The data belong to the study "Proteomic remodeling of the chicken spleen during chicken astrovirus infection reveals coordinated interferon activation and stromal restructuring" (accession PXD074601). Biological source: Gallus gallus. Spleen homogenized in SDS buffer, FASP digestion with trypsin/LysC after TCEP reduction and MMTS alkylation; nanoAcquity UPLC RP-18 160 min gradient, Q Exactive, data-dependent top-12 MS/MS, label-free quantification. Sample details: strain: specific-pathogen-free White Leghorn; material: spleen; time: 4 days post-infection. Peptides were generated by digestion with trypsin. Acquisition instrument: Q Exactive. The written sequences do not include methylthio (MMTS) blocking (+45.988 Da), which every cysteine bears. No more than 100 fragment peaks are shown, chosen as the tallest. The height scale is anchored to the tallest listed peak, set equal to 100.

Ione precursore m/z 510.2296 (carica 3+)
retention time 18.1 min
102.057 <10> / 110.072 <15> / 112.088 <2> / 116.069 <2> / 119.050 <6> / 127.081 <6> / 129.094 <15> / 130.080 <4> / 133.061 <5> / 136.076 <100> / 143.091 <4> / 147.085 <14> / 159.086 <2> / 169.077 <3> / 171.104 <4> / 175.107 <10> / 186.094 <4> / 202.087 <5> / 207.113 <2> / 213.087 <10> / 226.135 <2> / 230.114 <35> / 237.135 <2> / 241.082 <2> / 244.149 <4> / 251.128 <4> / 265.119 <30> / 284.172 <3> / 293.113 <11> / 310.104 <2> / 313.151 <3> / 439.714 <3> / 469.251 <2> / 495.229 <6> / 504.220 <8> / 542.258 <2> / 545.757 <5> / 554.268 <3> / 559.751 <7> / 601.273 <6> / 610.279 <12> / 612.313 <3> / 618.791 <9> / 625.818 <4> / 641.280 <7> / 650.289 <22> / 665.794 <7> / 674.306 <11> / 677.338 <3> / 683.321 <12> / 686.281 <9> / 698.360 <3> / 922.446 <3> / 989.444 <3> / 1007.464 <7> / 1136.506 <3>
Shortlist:
- YEEGQSHRPTNPN (confident, 99%)
Modified residues: none
Error: -2.1 ppm
Matched intensity: 63%
Cleavages seen: 7 of 12
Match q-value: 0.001
Source protein: Cysteine and glycine-rich protein 1 (CSRP1, P67966)
Species: Gallus gallus
Termini: one end was not made by the enzyme
Labelled peaks: y1 = 133.061 | y2 = 230.114 | y5 = 542.258 | y6 = 698.360 | y8 = 922.446 | y10(2+) = 554.268 | y11(2+) = 618.791 | b2 = 293.113 | b11(2+) = 650.289 | y2-NH3 = 213.087 | y10-NH3(2+) = 545.757 | y11-NH3(2+) = 610.279 | y12-H2O(2+) = 674.306 | b11-H2O(2+) = 641.280 | a2 = 265.119 | int. PTN = 313.151 | int. RPTN = 469.251 | E immonium = 102.057 | H immonium = 110.072 | R-NH3 immonium = 112.088 | Y immonium = 136.076